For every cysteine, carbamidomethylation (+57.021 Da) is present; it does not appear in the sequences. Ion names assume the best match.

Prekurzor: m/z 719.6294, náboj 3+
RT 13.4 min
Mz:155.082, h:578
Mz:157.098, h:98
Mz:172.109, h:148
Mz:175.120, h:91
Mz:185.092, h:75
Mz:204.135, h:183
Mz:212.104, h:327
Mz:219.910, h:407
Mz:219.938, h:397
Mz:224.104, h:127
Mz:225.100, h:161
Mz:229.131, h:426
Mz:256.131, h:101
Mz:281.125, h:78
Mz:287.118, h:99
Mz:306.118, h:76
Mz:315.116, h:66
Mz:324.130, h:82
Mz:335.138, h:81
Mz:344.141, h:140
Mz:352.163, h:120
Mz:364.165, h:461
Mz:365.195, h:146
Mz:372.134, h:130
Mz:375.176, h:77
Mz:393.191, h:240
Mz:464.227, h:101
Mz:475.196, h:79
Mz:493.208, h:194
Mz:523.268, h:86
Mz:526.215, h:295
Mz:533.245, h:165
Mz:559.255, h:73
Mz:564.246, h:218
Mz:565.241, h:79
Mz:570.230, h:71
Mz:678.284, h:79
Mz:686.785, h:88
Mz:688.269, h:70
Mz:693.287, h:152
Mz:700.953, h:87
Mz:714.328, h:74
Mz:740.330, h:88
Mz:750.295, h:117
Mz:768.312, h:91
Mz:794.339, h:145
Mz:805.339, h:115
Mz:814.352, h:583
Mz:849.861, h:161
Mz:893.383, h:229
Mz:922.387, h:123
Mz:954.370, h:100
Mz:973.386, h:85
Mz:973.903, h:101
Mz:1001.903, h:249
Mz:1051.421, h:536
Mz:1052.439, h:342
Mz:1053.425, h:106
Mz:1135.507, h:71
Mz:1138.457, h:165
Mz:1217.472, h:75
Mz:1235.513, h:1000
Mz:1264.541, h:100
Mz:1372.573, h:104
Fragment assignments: 1235.513 -> y11, 814.352 -> y15 2+, 155.082 -> b2, 1051.421 -> y9, 364.165 -> y3, 212.104 -> b3, 526.215 -> y9 2+, 1001.903 -> y19 2+, 393.191 -> internal-PASH, 893.383 -> y17 2+, 564.246 -> y5, 493.208 -> y4, 204.135 -> y2, 1138.457 -> y10, 849.861 -> y16 2+, 225.100 -> internal-SH, 693.287 -> y6, 794.339 -> y7, 344.141 -> a4, 372.134 -> b4, 922.387 -> b10, 805.339 -> y15-H2O 2+, 1372.573 -> y12, 256.131 -> internal-SAP, 954.370 -> y8, 157.098 -> internal-PS-CO, 686.785 -> y12 2+, 973.386 -> y18 2+, 678.284 -> y12-NH3 2+, 475.196 -> y4-H2O, 185.092 -> internal-PS, 315.116 -> internal-PGC
Peptide: GPGCSAPASHPSPCTEAECGK (99%)
Mass error: -2.7 ppm
Bonds covered: 16 of 20
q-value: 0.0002
Neutral mass: 2155.866 Da
Residues whose order the peaks leave open: G1-P2, P7-S9, G20-K21

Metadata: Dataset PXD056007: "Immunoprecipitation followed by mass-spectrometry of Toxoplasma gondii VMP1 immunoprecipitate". Sampled organism(s): Toxoplasma gondii RH. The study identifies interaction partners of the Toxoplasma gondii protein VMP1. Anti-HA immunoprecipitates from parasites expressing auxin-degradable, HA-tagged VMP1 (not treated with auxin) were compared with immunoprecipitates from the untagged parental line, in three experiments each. Sample conditions: strain: RH TIR1; material: tachyzoites grown in human foreskin fibroblasts; genotype: VMP1 auxin-inducible degron, HA-tagged; treatment: no auxin (IAA); time: 48 h post-infection; extract: anti-HA immunoprecipitate. Digest: trypsin. Instrument used: Q Exactive HF. Fragmentation used: HCD.